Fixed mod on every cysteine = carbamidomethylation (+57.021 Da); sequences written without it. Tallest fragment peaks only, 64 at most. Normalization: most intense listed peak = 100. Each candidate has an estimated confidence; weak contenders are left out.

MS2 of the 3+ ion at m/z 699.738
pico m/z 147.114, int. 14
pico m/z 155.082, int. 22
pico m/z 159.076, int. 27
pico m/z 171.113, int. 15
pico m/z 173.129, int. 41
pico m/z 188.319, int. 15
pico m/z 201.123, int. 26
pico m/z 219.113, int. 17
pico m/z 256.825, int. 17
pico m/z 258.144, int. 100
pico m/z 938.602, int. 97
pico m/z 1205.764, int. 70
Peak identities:
| m/z | ion |
|---|---|
| 147.114 | y1 |
| 938.602 | y9 |
| 1205.764 | y12 |
| 159.076 | b2 |
| 258.144 | b3 |
| 155.082 | int PG |
| 171.113 | int GI |
| 173.129 | int VT-CO |
| 201.123 | int VT |
| 219.113 | int FA |
Best match: TGVFASEVTPGIPGVKPVTIK
Match confidence: 0.90
Modifications: none
Formula: C97H161N23O28
Share of listed intensity explained: 93%
Backbone bonds with an ion: 5 of 20
Source protein: Dihydrolipoyl dehydrogenase (CDEB00056_LOCUS9377, A0A7S3Q3G7)
Position in protein: 301-321
Measured neutral mass: 2096.192 Da

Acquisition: Experimental condition: organism: Thalassiosira pseudonana; strain: CCMP1335; material: whole cells; treatment: zinc added (no cobalt); time: log phase; medium: EDTA-buffered trace metal seawater medium. Cleaved with trypsin. Spectra were acquired on Q Exactive.